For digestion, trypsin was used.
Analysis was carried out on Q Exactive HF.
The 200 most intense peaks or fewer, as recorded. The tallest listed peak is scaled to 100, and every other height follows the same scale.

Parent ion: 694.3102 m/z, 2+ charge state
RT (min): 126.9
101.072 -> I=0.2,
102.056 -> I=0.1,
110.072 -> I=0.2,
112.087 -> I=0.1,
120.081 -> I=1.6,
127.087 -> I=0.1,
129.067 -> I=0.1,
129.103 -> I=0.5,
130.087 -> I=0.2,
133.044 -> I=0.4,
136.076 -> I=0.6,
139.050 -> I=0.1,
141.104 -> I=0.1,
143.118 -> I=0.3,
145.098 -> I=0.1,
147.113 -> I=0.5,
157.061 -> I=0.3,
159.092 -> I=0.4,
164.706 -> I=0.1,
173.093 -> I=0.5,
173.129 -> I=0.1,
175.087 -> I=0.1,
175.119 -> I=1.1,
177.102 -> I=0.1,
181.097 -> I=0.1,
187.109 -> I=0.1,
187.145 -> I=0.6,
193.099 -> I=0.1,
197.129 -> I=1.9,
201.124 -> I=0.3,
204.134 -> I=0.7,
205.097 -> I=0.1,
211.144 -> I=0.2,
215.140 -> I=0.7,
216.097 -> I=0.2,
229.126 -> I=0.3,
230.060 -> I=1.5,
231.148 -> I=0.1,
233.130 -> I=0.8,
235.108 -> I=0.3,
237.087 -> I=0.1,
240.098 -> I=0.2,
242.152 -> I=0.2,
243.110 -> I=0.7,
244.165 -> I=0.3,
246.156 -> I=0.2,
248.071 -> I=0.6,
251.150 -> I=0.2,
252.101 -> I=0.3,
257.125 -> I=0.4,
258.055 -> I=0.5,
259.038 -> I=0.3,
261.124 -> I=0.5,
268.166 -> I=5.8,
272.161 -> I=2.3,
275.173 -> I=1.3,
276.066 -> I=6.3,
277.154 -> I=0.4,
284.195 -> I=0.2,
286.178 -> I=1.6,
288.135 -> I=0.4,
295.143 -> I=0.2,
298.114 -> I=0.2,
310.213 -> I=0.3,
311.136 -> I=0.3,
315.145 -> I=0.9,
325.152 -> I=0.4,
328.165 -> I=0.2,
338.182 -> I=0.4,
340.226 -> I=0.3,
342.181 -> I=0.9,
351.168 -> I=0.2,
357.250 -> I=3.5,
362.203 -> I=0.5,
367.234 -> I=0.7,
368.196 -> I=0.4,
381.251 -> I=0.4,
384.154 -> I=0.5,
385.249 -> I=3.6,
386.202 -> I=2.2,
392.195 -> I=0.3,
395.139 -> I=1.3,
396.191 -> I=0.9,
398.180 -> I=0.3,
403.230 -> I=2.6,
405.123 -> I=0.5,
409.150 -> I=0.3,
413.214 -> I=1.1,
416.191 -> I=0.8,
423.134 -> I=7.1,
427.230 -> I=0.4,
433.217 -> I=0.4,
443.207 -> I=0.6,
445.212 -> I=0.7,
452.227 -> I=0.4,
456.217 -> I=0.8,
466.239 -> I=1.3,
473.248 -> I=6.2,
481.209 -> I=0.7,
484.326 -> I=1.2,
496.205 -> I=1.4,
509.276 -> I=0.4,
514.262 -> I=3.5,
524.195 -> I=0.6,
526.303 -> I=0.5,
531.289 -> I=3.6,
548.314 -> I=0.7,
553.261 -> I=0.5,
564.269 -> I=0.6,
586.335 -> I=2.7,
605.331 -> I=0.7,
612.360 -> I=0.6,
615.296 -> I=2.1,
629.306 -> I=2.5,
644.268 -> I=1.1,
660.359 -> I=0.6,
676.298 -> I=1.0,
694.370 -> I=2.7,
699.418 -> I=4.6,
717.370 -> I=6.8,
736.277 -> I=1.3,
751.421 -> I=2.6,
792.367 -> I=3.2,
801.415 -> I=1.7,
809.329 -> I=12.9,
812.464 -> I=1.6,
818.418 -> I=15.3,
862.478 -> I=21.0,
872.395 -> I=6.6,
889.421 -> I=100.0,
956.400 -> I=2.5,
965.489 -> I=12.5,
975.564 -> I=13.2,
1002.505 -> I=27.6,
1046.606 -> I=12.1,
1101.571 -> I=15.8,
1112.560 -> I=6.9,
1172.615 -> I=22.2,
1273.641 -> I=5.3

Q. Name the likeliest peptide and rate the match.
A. C(+57.02)DFFTWQQAGK
Conf.: 0.99

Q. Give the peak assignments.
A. 147.113 is y1 | 204.134 is y2 | 275.173 is y3 | 403.230 is y4 | 531.289 is y5 | 717.370 is y6 | 818.418 is y7 | 965.489 is y8 | 1112.560 is y9 | 276.066 is b2 | 423.134 is b3 | 129.103 is y1-H2O | 130.087 is y1-NH3 | 187.109 is y2-NH3 | 386.202 is y4-NH3 | 514.262 is y5-NH3 | 258.055 is b2-H2O | 405.123 is b3-H2O | 133.044 is a1 | 248.071 is a2 | 395.139 is a3 | 101.072 is Q immonium | 120.081 is F immonium | 159.092 is W immonium
Likely co-fragmented peptide: ITAVIPYYGYAR [z=2] - 175.119 is y1 | 215.140 is b2 | 246.156 is y2 | 286.178 is b3 | 385.249 is b4 | 466.239 is y4 | 629.306 is y5 | 792.367 is y6 | 889.421 is y7 | 1002.505 is y8 | 1101.571 is y9 | 1172.615 is y10